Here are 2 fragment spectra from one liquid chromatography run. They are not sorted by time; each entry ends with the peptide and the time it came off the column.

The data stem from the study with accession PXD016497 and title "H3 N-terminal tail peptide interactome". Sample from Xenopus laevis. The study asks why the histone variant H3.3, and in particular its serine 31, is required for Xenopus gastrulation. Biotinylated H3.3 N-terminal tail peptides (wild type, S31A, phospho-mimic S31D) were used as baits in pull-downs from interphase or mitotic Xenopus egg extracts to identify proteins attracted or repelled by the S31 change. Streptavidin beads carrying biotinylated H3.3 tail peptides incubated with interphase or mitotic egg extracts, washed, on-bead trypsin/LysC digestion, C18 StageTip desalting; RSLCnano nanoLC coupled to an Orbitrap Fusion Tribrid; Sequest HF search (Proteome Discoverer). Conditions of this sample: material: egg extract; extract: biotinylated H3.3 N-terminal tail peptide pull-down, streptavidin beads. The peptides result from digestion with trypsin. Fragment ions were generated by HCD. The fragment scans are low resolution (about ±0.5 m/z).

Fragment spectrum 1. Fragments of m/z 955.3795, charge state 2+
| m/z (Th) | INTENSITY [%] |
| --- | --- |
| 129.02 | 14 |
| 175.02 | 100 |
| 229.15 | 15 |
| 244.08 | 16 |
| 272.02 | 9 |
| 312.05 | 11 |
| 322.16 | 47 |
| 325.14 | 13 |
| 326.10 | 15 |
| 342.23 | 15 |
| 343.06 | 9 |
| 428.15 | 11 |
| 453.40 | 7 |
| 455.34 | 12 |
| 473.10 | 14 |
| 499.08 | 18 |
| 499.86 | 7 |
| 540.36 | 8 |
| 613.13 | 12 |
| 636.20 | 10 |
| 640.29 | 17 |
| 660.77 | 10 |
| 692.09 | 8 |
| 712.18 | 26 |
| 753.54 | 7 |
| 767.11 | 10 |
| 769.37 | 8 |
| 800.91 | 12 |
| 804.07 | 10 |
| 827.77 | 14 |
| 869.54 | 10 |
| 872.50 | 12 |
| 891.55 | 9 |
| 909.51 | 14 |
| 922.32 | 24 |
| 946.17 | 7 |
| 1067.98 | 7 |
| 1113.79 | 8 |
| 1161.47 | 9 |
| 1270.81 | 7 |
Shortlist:
  NNISENEEESQYC[+47.9847]FR 90%
Fragment assignments: 175.02 is y1, 322.16 is y2, 473.10 is y3, 636.20 is y4, 229.15 is b2, 342.23 is b3, 325.14 is b3-NH3, 540.36 is b5-H2O, 946.17 is p-H2O++
Elution time: 48.3 minutes

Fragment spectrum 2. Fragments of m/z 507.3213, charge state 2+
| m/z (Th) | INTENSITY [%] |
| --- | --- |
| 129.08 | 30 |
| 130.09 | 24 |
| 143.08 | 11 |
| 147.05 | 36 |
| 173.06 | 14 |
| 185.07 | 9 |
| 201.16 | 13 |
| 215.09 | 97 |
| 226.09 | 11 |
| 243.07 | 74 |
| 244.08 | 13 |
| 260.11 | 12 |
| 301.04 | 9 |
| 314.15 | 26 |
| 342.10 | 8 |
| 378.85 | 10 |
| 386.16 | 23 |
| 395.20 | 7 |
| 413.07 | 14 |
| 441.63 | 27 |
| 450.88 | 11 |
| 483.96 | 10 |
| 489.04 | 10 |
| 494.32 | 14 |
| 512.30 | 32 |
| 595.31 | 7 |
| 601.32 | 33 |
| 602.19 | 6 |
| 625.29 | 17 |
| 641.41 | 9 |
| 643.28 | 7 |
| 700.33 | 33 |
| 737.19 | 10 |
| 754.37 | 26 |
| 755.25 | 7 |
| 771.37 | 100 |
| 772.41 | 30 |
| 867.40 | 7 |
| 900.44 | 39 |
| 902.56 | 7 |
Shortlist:
  LEAVNKVIK 99%
Fragment assignments: 147.05 is y1, 260.11 is y2, 601.32 is y5, 301.04 is y5++, 700.33 is y6, 771.37 is y7, 386.16 is y7++, 900.44 is y8, 450.88 is y8++, 243.07 is b2, 314.15 is b3, 413.07 is b4, 754.37 is b7, 867.40 is b8, 129.08 is y1-H2O, 342.10 is y3-NH3, 395.20 is b4-H2O, 215.09 is a2, 602.19 is y5 isotope, 755.25 is b7 isotope, 772.41 is y7 isotope
Elution time: 73.8 minutes